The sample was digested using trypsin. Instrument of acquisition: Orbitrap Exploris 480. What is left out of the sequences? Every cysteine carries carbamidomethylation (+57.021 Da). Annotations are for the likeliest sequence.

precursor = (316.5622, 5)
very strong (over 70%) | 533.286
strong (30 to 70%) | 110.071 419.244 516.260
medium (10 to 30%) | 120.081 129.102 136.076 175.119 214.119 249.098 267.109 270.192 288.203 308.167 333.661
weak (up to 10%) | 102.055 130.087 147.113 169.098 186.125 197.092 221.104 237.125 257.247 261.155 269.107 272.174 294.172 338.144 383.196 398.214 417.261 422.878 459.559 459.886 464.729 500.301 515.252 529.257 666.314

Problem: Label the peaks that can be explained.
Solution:
- y1, 147.113
- y2, 261.155
- y3, 398.214
- y4, 529.257
- y5, 666.314
- y5++, 333.661
- y6++, 383.196
- y7++, 464.729
- y8++, 515.252
- y1-H2O, 129.102
- y1-NH3, 130.087
- internal-AEH, 338.144
- immonium E, 102.055
- immonium H, 110.071
- immonium Y, 136.076

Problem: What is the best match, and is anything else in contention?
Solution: LAEHVTYVHMHNK [99%]

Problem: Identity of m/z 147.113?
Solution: It is y1 at m/z 147.113: the last residue (K), charge 1+.

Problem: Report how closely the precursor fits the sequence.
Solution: The calculated m/z is 316.5627, so the error is -1.7 ppm.

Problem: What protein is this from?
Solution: DNA replication licensing factor MCM7 (MCM7, P38132), residues 612 to 624.